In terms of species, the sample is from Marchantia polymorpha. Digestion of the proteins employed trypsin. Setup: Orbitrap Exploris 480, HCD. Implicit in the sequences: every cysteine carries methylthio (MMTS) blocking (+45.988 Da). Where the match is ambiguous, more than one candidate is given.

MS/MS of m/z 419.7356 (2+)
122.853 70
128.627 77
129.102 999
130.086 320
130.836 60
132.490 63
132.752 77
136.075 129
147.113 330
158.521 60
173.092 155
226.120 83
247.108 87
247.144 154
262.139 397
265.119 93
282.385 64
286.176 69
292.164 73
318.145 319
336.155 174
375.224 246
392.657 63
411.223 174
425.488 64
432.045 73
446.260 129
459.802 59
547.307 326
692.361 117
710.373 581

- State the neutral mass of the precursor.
  Subtract 1.00728 from the m/z and multiply the result by 2: 837.457 Da.

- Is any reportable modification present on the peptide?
  No, none to report.

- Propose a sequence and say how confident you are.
  KYTAIDK
Confidence: almost certain

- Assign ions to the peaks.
  147.113 y1; 262.139 y2; 375.224 y3; 446.260 y4; 547.307 y5; 710.373 y6; 292.164 b2; 692.361 b6; 129.102 y1-H2O; 130.086 y1-NH3; 411.223 parent-NH3^2+; 173.092 int TA; 247.108 int YT-H2O; 265.119 int YT; 286.176 int TAI; 318.145 int YTA-H2O; 336.155 int YTA; 136.075 imm Y

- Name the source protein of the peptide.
  COP9 signalosome complex subunit 2 (AXG93_3719s1030, A0A176VM67), residues 417 to 423.

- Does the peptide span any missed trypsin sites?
  n = 1; after K1.